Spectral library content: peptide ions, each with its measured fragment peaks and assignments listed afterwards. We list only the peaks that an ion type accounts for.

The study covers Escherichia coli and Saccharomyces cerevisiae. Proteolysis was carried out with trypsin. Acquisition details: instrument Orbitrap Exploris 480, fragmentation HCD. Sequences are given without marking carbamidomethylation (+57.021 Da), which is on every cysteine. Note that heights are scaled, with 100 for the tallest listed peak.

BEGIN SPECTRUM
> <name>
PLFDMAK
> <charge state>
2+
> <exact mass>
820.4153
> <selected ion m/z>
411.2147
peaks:
724.368: 44 (y6); 611.286: 64 (y5); 473.240: 16 (b4); 464.217: 28 (y4); 394.144: 19 (int(FDM))
376.187: 26 (int(LFD)); 349.191: 25 (y3); 263.102: 17 (int(FD)); 261.160: 9 (int(LF)); 233.166: 16 (int(LF-CO))
218.151: 44 (y2); 211.144: 32 (b2); 183.149: 100 (a2); 147.113: 48 (y1); 130.086: 21 (y1-NH3)
129.103: 34 (y1-H2O); 120.081: 25 (imm F)
END SPECTRUM
Reliability: 0.99

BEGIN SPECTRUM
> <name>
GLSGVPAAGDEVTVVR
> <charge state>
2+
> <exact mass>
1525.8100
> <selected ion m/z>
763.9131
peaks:
1356.716: 1 (y14); 1269.680: 2 (y13); 1113.589: 100 (y11); 1096.574: 2 (y11-NH3); 1095.572: 2 (y11-H2O)
1016.535: 7 (y10); 945.501: 13 (y9); 874.464: 9 (y8); 817.434: 1 (y7); 702.417: 7 (y6)
573.371: 2 (y5); 557.298: 21 (y11^2); 474.300: 2 (y4); 414.234: 8 (b5); 396.223: 3 (b5-H2O)
386.240: 19 (a5); 373.257: 1 (y3); 315.167: 7 (b4); 297.155: 12 (b4-H2O); 258.144: 3 (b3)
244.129: 2 (int(SGV)); 240.135: 4 (b3-H2O); 175.118: 3 (y1); 171.113: 6 (b2); 169.097: 6 (int(PA))
145.061: 2 (int(SG)); 143.118: 6 (a2); 141.102: 5 (int(PA-CO))
END SPECTRUM
Reliability: 0.99

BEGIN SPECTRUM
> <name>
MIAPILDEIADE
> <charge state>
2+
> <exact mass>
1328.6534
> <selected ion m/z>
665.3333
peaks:
883.462: 22 (b8); 855.468: 5 (a8); 754.417: 10 (b7); 736.414: 4 (b7-H2O); 681.382: 13 (int(PILDEI))
568.296: 32 (int(PILDE)); 526.309: 14 (b5); 498.311: 5 (a5); 471.246: 6 (int(ILDE)); 439.255: 35 (int(PILD))
429.198: 10 (y4-H2O); 413.223: 10 (b4); 395.265: 10 (int(IAPI)); 358.161: 25 (int(LDE)); 334.126: 14 (y3)
324.228: 19 (int(PIL)); 316.169: 13 (b3); 300.156: 8 (int(IAD)); 282.180: 11 (int(IAP)); 263.087: 80 (y2)
245.131: 30 (b2); 245.077: 49 (y2-H2O); 243.133: 4 (int(EI)); 229.119: 7 (int(LD)); 217.137: 52 (a2)
215.140: 4 (int(EI-CO)); 211.144: 19 (int(PI)); 187.071: 28 (int(AD)); 185.128: 5 (int(IA)); 183.149: 25 (int(PI-CO))
169.098: 6 (int(AP)); 159.077: 10 (int(AD-CO)); 148.061: 100 (y1); 130.050: 23 (y1-H2O)
END SPECTRUM
Reliability: 0.99